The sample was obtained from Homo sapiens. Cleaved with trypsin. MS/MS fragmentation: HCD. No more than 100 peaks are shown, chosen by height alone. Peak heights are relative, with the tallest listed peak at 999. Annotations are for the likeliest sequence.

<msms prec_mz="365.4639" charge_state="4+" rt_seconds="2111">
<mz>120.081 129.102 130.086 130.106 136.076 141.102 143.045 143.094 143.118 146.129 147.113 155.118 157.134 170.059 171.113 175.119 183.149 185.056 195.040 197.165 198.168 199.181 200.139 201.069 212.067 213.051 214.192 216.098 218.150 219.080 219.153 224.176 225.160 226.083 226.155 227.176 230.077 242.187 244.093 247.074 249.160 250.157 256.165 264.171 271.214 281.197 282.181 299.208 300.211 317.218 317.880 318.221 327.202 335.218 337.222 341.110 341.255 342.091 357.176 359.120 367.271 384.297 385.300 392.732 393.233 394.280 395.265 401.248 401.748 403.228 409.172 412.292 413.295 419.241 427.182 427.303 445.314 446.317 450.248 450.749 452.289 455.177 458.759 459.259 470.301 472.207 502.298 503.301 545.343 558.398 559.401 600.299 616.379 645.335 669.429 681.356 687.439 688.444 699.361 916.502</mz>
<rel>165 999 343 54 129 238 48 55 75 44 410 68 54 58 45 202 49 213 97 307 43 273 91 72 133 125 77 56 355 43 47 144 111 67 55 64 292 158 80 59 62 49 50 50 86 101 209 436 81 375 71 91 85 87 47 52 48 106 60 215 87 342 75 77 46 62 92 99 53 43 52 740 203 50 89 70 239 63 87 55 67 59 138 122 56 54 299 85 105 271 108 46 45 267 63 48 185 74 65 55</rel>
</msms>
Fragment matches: 147.11 y1 +K, 218.15 y2 +A, 317.22 y3 +V, 445.31 y4 +K, 558.40 y5 +I, 687.44 y6 +E, 401.25 y7^2 +N, 916.50 y8 +D, 458.76 y8^2, 242.19 b2 +KL, 299.21 b3 +G, 412.29 b4 +L, 129.10 y1-H2O, 130.09 y1-NH3, 200.14 y2-H2O, 427.30 y4-H2O, 669.43 y6-H2O, 335.22 y6-H2O^2, 392.73 y7-NH3^2, 450.25 y8-NH3^2, 224.18 b2-H2O, 225.16 b2-NH3, 281.20 b3-H2O, 282.18 b3-NH3, 141.10 b3-H2O^2, 394.28 b4-H2O, 395.27 b4-NH3, 214.19 a2, 271.21 a3, 384.30 a4, 143.12 int LG-CO, 171.11 int LG, 216.10 int NE-CO, 219.08 int MD-CO, 226.08 int NE-H2O, 230.08 int DN, 244.09 int NE, 247.07 int MD, 341.11 int DNE-H2O, 341.26 int IKV, 357.18 int NEI, 359.12 int DNE, 470.30 int EIKV, 472.21 int DNEI, 130.11 y1-H2O M+1, 219.15 y2 M+1, 300.21 b3 M+1, 318.22 y3 M+1, 385.30 a4 M+1, 393.23 y7-NH3^2 M+1, 401.75 y7^2 M+1, 413.30 b4 M+1, 446.32 y4 M+1, 450.75 y8-NH3^2 M+1, 459.26 y8^2 M+1, 559.40 y5 M+1, 688.44 y6 M+1
Leading candidate: KLGLMDNEIKVAK [0.99]
Chemical formula: C64H115N17O19S | Explained intensity: 68% | Taxon: Homo sapiens | Observed mass: 1457.826 Da | Order taken from the database: K1-L2